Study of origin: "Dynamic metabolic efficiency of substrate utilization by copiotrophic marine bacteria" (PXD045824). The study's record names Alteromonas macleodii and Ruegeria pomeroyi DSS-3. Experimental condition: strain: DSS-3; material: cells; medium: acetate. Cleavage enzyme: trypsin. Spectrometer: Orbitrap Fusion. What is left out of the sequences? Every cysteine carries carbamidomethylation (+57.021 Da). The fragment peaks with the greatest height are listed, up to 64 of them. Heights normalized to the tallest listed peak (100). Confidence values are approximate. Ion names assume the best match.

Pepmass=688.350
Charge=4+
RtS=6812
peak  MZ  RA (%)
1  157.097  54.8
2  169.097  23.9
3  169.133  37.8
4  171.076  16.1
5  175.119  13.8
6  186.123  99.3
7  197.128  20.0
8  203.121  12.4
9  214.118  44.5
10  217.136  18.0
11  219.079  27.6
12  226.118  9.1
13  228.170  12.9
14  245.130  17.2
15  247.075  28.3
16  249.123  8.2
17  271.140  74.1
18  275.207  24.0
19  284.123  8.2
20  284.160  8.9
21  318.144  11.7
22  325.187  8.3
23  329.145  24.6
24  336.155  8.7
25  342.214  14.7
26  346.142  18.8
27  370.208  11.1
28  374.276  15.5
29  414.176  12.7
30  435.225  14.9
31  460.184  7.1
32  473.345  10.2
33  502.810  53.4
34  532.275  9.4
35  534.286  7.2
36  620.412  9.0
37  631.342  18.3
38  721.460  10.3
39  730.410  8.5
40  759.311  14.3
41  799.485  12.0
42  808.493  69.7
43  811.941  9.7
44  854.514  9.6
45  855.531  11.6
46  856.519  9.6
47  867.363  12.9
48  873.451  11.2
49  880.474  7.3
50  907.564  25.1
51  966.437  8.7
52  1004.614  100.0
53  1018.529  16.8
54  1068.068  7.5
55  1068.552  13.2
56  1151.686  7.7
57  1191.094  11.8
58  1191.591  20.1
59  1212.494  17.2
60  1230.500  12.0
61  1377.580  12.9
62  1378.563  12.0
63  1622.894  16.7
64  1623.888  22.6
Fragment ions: 157.097 -> b2 | 169.133 -> internal PV-28 | 186.123 -> internal VN-28 | 197.128 -> internal PV | 214.118 -> internal VN | 219.079 -> internal DM-28 | 228.170 -> internal VK | 245.130 -> internal FP | 247.075 -> internal DM | 249.123 -> internal TF | 271.140 -> b3 | 275.207 -> y2 | 284.123 -> internal PGE | 284.160 -> internal PVS | 318.144 -> internal STF-18 | 329.145 -> internal NVD | 336.155 -> internal STF | 342.214 -> a4 | 346.142 -> internal VDM | 370.208 -> b4 | 374.276 -> y3 | 414.176 -> internal FEH | 435.225 -> internal VSTF | 460.184 -> internal NVDM | 473.345 -> y4 | 502.810 -> y9(2+) | 532.275 -> internal PVSTF | 620.412 -> y5 | 631.342 -> internal PVSTFV | 721.460 -> y6 | 808.493 -> y7 | 811.941 -> y15(2+) | 880.474 -> y16(2+) | 907.564 -> y8 | 1004.614 -> y9 | 1018.529 -> y18(2+) | 1068.068 -> y19(2+) | 1151.686 -> y10 | 1191.094 -> y21(2+) | 1191.591 -> y21(2+) iso1
Ranking:
1. GVNVDMVFEHPGESTFPVSTFVVKK - 99%
Share of listed intensity explained: 76%; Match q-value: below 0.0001; Taxon: Ruegeria pomeroyi; Observed mass: 2749.371 Da; Order not fixed by the main ion series: G1-V2, D5-M6, F8-E9, P11-T15